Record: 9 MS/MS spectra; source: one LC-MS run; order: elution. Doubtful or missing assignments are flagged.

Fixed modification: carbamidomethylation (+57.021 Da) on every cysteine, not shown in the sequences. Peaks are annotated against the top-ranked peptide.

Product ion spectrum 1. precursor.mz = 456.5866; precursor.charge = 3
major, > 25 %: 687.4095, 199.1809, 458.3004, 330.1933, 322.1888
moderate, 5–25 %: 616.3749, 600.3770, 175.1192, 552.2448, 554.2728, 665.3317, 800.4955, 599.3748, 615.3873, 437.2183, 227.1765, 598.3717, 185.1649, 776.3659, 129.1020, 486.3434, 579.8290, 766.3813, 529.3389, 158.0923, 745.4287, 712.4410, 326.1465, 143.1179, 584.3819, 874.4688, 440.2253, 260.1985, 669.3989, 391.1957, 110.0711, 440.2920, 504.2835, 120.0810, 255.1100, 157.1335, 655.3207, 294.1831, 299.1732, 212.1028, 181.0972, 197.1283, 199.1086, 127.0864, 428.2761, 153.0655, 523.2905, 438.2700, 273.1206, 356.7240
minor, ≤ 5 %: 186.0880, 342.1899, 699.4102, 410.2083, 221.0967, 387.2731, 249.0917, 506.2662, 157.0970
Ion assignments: 175.1192 (y1+ +R) | 387.2731 (y3+ +VL) | 486.3434 (y4+ +V) | 615.3873 (y5+ +E) | 712.4410 (y6+ +P) | 356.7240 (y6++) | 342.1899 (b3+ +NRA) | 554.2728 (b5+ +PD) | 655.3207 (b6+ +T) | 158.0923 (y1-NH3+) | 504.2835 (y9-H2O++)
Proposed peptide: NRAPDTPEVVLR picked at isotope +1
Posterior probability: 0.90
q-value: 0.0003

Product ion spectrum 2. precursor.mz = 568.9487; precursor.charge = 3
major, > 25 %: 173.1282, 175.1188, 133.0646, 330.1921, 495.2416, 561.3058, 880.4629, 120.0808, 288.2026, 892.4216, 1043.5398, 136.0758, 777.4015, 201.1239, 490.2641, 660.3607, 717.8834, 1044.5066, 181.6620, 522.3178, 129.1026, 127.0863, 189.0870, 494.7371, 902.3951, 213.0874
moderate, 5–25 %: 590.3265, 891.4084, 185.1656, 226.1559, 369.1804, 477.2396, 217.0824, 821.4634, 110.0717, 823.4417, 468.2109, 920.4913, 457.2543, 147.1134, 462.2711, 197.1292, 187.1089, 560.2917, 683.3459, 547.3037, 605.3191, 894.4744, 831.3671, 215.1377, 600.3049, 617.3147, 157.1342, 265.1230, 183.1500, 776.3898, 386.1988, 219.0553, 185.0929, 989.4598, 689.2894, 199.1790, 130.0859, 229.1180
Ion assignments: 175.1188 (y1+ +R) | 490.2641 (y4+ +VTD) | 561.3058 (y5+ +A) | 660.3607 (y6+ +V) | 831.3671 (b8+) | 902.3951 (b9+ +A) | 468.2109 (b5-CH4SO+)
Proposed peptide: APSM(+15.99)EEVAAAAVAVTDR picked at isotope +1
Posterior probability: 0.65
Also possible: SISSGMVYGTAEPLHR, 0.10; none of these, 0.25
The fragments do not clearly separate these candidates.

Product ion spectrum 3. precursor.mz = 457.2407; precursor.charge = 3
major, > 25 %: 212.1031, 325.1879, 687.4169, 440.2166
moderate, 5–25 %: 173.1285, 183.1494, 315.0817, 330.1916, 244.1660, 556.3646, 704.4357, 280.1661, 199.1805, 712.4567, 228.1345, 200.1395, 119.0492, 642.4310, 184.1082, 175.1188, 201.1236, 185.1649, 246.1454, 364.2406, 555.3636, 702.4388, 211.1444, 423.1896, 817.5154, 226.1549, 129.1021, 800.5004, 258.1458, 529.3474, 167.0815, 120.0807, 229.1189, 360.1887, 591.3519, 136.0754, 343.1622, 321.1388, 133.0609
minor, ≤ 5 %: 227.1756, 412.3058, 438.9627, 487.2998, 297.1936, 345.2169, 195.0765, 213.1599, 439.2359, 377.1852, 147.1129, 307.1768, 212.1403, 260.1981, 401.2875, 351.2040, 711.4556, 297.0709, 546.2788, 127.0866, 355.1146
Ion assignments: -
Proposed peptide: unassigned

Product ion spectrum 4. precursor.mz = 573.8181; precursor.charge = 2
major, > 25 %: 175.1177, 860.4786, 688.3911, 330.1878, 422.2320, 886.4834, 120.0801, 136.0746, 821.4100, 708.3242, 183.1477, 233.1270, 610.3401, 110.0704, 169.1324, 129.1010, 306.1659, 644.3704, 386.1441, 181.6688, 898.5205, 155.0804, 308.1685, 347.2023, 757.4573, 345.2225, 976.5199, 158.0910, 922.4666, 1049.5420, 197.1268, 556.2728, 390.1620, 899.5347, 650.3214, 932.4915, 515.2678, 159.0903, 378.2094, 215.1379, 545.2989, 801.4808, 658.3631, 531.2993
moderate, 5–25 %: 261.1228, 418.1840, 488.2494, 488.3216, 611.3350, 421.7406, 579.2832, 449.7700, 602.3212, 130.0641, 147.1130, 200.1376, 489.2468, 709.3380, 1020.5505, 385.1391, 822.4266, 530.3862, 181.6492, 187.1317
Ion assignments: 175.1177 (y1+ +R) | 345.2225 (y3+ +VA) | 545.2989 (y5+ +AE) | 644.3704 (y6+ +V) | 757.4573 (y7+ +L) | 886.4834 (y8+ +E) | 1049.5420 (y9+ +Y) | 261.1228 (b2+ +PY) | 390.1620 (b3+ +E) | 602.3212 (b5+ +LV) | 158.0910 (y1-NH3+) | 233.1270 (a2+) | 136.0746 (immonium Y)
Proposed peptide: PYELVAEVAR
Posterior probability: 0.90
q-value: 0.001

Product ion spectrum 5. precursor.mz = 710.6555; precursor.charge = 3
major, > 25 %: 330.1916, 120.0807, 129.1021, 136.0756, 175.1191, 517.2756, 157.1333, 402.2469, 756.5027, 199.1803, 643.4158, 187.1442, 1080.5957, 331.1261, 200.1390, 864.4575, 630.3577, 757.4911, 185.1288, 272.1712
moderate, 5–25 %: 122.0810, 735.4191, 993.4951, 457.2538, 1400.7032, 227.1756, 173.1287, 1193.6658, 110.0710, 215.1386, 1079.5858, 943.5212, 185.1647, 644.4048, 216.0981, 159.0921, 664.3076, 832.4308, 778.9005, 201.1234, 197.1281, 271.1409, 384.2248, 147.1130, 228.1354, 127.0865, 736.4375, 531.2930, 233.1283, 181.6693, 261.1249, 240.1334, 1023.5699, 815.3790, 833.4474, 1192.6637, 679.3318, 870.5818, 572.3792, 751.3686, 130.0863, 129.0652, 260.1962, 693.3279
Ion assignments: -
Proposed peptide: unidentified

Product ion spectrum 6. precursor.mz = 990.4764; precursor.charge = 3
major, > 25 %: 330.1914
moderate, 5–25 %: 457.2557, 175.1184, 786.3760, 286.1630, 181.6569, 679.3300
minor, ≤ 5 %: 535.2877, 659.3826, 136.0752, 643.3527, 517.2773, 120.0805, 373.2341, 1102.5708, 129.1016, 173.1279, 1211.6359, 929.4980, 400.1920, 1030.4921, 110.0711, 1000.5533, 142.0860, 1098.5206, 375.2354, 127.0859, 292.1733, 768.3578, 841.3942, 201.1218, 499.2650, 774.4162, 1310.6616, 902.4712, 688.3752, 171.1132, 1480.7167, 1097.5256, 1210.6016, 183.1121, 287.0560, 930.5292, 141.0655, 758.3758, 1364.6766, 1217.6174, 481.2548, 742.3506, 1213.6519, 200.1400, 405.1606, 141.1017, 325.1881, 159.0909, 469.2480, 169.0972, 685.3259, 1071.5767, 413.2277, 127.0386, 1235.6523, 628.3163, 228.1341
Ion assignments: 175.1184 (y1+ +R) | 375.2354 (y3+ +TV) | 659.3826 (y6+ +NAV) | 330.1914 (y6++) | 774.4162 (y7+ +D) | 902.4712 (y8+ +Q) | 1102.5708 (y10+ +SL) | 1217.6174 (y11+ +D) | 1364.6766 (y12+ +F) | 400.1920 (b3+ +RQD) | 628.3163 (b5+ +EV) | 685.3259 (b6+ +G) | 786.3760 (b7+ +T) | 1030.4921 (b9+ +PF) | 499.2650 (y9-H2O++) | 768.3578 (b7-H2O+) | 758.3758 (a7+) | 171.1132 (internal AV) | 173.1279 (internal VT-CO) | 183.1121 (internal VT-H2O) | 201.1218 (internal VT) | 405.1606 (internal PFC) | 120.0805 (immonium F)
Proposed peptide: RQDEVGTPFCVTVDFDSLQDNAVTVR picked at isotope +1
Posterior probability: 0.98
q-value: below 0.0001

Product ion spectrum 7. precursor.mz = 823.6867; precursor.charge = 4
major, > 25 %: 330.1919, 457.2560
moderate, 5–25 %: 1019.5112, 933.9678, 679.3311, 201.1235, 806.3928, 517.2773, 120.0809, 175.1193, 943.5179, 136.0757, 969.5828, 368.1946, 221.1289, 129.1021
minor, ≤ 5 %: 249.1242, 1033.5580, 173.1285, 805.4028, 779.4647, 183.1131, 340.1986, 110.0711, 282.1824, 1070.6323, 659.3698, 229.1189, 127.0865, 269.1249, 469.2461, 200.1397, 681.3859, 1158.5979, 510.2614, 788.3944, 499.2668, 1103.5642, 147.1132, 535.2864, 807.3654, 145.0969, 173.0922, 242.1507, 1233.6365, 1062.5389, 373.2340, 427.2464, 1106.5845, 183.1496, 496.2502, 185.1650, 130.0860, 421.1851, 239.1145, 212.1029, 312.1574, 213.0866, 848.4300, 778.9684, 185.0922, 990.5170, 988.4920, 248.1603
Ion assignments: 147.1132 (y1+ +K) | 1019.5112 (y9+) | 510.2614 (y9++) | 1233.6365 (y11+ +TL) | 788.3944 (y14++ +ENV) | 933.9678 (y17++ +PGH) | 990.5170 (y18++ +I) | 201.1235 (b2+ +VT) | 129.1021 (y1-H2O+) | 130.0860 (y1-NH3+) | 848.4300 (y15-NH3++) | 183.1131 (b2-H2O+) | 282.1824 (b3-H2O+) | 173.1285 (a2+) | 110.0711 (immonium H)
Proposed peptide: VTVETTPGGGVTIVIPGHENVTLPHEMAHAVK picked at isotope +1
Posterior probability: 0.60
Also possible: none of these, 0.40

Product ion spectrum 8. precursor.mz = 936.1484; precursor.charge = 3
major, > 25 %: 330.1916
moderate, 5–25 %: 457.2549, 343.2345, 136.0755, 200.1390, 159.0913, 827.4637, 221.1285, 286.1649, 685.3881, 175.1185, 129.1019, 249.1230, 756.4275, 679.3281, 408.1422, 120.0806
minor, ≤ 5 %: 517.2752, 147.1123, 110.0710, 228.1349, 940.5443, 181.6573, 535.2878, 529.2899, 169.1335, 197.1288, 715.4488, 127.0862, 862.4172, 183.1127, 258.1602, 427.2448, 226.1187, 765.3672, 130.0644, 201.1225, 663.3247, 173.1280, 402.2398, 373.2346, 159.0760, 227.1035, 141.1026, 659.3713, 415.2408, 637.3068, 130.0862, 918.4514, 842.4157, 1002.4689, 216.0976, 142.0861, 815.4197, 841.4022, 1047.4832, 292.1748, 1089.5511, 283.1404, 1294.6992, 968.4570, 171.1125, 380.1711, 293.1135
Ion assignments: 147.1123 (y1+ +K) | 343.2345 (y3+ +PV) | 529.2899 (y5+ +AD) | 685.3881 (y7+ +GV) | 756.4275 (y8+ +A) | 827.4637 (y9+ +A) | 940.5443 (y10+ +L) | 228.1349 (b2+ +NL) | 663.3247 (b7+) | 1089.5511 (b11+) | 129.1019 (y1-H2O+) | 130.0862 (y1-NH3+) | 200.1390 (a2+) | 226.1187 (internal PAG) | 408.1422 (internal YED) | 110.0710 (immonium H) | 136.0755 (immonium Y)
Proposed peptide: NLPAGH(+15.99)GLNAQTGVYEDLLAAGVADPVK
Posterior probability: 0.25
Also possible: NLP(+15.99)AGHGLNAQTGVYEDLLAAGVADPVK, 0.10; none of these, 0.65
The peaks do not settle the modification site.

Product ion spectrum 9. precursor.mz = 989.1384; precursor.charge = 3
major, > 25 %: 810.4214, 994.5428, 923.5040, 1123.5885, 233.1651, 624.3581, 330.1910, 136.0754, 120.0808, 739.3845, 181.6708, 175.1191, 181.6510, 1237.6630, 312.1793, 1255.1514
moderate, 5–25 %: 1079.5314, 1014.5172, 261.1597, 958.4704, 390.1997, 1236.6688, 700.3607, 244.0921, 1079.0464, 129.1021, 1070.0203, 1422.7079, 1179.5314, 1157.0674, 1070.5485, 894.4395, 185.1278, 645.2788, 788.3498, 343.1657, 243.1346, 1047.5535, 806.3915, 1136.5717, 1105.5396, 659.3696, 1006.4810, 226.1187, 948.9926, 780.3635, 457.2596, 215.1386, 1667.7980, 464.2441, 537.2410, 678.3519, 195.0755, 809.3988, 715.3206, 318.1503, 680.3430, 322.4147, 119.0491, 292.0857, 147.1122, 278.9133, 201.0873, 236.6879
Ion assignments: 175.1191 (y1+ +R) | 312.1793 (y2+ +H) | 624.3581 (y5+ +QAI) | 739.3845 (y6+ +D) | 810.4214 (y7+ +A) | 923.5040 (y8+ +I) | 994.5428 (y9+ +A) | 1123.5885 (y10+ +E) | 1236.6688 (y11+ +L) | 1014.5172 (y18++) | 1157.0674 (y21++ +GVE) | 261.1597 (b2+ +LF) | 390.1997 (b3+ +E) | 537.2410 (b4+ +M(+15.99)) | 1179.5314 (b10+) | 1070.0203 (y19-H2O++) | 233.1651 (a2+) | 185.1278 (internal AL) | 201.0873 (internal EA) | 215.1386 (internal EL-CO) | 243.1346 (internal EL) | 244.0921 (internal DQ) | 120.0808 (immonium F) | 1237.6630 (y11+ isotope)
Proposed peptide: LFEM(+15.99)DGVELEFTDDALEAIADQAIHR picked at isotope +1
Posterior probability: 0.99
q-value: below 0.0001

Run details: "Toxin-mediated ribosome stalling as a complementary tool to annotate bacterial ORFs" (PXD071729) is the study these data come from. Organism of origin: Mycobacterium tuberculosis H37Rv. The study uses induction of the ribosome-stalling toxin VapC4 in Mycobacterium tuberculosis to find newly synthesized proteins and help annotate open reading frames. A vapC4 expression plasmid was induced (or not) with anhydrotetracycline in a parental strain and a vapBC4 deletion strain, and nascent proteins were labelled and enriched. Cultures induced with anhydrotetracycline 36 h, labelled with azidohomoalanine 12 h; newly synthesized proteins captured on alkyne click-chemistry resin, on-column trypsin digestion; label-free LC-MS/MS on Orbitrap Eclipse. The digestion used trypsin. Data acquired on Orbitrap Eclipse.